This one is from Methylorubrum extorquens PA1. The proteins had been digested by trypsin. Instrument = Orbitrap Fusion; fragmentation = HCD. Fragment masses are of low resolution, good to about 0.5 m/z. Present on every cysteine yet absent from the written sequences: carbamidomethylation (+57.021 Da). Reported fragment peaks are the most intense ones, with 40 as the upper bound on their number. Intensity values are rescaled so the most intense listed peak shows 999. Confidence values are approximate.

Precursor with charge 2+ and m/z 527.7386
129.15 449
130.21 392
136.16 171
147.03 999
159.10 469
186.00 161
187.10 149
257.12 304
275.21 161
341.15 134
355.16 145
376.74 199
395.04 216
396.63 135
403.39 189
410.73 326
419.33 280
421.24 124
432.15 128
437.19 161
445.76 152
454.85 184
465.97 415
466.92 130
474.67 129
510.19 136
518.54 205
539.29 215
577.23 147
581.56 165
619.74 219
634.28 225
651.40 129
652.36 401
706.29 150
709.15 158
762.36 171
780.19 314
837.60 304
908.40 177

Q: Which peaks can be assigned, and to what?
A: y(2) = 147.03; y(4) = 275.21; y(5) = 403.39; b(2) = 129.15; b(4) = 395.04; b(6) = 652.36; b(7) = 780.19; b(8) = 837.60; b(8)^2 = 419.33; b(9) = 908.40; y(4)-18 = 257.12; b(6)-18 = 634.28; b(7)-18 = 762.36; b(9)^2 or y(9)-18^2 = 454.85; imm W = 159.10

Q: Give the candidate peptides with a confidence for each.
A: AGHEAWQGAGA
Posterior probability: 99%

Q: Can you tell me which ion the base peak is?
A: The ion y(2) gives the peak at m/z 147.03; it corresponds to the last 2 residues (GA), charge 1+.

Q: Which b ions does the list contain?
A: b2, b4, b6, b7, b8 and b9.